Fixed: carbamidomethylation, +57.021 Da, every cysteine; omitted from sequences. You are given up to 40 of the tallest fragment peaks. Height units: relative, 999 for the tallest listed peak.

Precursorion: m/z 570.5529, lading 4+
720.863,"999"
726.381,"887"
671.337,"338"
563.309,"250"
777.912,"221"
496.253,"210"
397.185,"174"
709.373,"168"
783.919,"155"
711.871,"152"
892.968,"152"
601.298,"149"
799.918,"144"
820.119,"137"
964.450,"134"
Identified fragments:
397.185	b4
496.253	b5
563.309	y5
671.337	b13++
711.871	b14-H2O++
720.863	b14++
726.381	y6
Best candidate: SATHVFAASDRPTVIYSSNKK - 90%
Molecular formula: C100H159N29O32 | Precursor error: +5.2 ppm | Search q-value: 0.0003 | Observed mass: 2278.182 Da

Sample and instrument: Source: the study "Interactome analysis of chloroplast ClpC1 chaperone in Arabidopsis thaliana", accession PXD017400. Source species: Arabidopsis thaliana. Conditions of this sample: material: rosette leaf, StrepTactin affinity eluate. The protease here was trypsin. Spectrometer: Q Exactive.